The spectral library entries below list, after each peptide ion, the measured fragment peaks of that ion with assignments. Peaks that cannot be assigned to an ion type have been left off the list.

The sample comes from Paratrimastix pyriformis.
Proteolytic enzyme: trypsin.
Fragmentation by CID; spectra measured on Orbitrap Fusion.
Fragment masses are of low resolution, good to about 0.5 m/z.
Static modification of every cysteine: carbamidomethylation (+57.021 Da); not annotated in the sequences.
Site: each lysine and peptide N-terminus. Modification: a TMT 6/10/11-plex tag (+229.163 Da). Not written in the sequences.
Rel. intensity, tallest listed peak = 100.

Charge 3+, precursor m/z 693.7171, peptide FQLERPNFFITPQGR
377.30   16.4 [b1]
440.25   14.2 [y4-NH3]
452.27   62.9 [b5 2+]
457.24   29.9 [y4]
505.32   28.3 [b2]
541.27   10.1 [y5-NH3]
558.20   60.4 [y5]
590.40   8.5 [a3]
618.31   29.9 [b3]
631.29   25.5 [b8 2+]
666.97   59.4 [y11 2+]
671.35   54.1 [y6]
688.03   41.9 [precursor-H2O 3+]
704.90   37.8 [b9 2+]
731.47   18.2 [y12 2+]
747.43   51.8 [b4]
761.40   56.6 [b10 2+]
787.86   24.8 [y13 2+]
803.03   25.4 [b11-H2O 2+]
811.94   100.0 [b11 2+]
818.62   39.7 [y7]
886.59   42.3 [b5-NH3]
924.41   44.8 [b13 2+]
952.88   31.2 [b14 2+]
965.62   22.5 [y8]
1097.63   11.3 [b7-NH3]
Chance of being right: 0.99